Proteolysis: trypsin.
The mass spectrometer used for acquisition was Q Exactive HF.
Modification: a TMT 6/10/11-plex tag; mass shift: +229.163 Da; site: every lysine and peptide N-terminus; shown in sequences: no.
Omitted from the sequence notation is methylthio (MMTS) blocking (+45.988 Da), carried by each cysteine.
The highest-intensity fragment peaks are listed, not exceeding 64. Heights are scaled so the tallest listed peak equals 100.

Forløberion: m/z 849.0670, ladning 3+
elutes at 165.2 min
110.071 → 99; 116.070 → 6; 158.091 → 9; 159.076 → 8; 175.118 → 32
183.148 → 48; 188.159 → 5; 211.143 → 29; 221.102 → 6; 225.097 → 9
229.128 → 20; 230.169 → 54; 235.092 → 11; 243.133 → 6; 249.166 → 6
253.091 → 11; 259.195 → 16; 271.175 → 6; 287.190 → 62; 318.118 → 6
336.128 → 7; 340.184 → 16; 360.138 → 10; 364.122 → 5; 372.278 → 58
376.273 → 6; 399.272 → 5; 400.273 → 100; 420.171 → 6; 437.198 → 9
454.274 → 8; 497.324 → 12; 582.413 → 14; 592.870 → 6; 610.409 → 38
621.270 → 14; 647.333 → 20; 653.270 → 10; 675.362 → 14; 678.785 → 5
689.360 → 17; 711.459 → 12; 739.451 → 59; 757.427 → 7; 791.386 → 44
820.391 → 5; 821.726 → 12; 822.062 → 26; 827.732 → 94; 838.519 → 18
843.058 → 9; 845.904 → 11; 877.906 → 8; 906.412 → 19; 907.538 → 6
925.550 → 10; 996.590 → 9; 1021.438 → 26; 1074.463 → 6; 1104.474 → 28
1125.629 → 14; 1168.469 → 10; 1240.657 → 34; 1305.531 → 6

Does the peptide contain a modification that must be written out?
Yes, the peptide bears oxidation on M12.

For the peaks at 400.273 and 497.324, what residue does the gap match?
A gap of 97.051 fits proline (P), residue mass 97.053.

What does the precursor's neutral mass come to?
(m/z − 1.00728) × 3 = 2544.179 Da.

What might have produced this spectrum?
GLPLEVSAEDHM(ox)DDGSPICLR
Est. probability: 99%

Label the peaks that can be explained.
* 175.118 = y(1)
* 437.198 = y(3)
* 647.333 = y(5)
* 791.386 = y(7)
* 906.412 = y(8)
* 1021.438 = y(9)
* 1168.469 = y(10)
* 1305.531 = y(11)
* 653.270 = y(11)++
* 287.190 = b(1)
* 400.273 = b(2)
* 497.324 = b(3)
* 610.409 = b(4)
* 739.451 = b(5)
* 838.519 = b(6)
* 925.550 = b(7)
* 996.590 = b(8)
* 1125.629 = b(9)
* 1240.657 = b(10)
* 689.360 = b(11)++
* 820.391 = b(13)++
* 877.906 = b(14)++
* 158.091 = y(1)-NH3
* 271.175 = y(2)-NH3
* 420.171 = y(3)-NH3
* 1104.474 = y(10)-CH4SO
* 621.270 = y(11)-CH4SO++
* 907.538 = b(7)-H2O
* 259.195 = a(1)
* 372.278 = a(2)
* 582.413 = a(4)
* 711.459 = a(5)
* 827.732 = parent-CH4SO+++
* 843.058 = parent-H2O+++
* 159.076 = internal-SA
* 183.148 = internal-LP-CO
* 211.143 = internal-LP
* 225.097 = internal-DH-CO
* 243.133 = internal-LE
* 253.091 = internal-DH
* 340.184 = internal-PLE
* 360.138 = internal-PIC
* 110.071 = imm H
* 230.169 = tag ion

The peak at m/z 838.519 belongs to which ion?
The peak at m/z 838.519 is the ion b(6), which here means the first 6 residues (GLPLEV), charge 1+.

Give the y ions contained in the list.
y1, y3, y5, y7, y8, y9, y10 and y11.

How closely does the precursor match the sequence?
Calculated m/z: 849.0693; error: -2.7 ppm.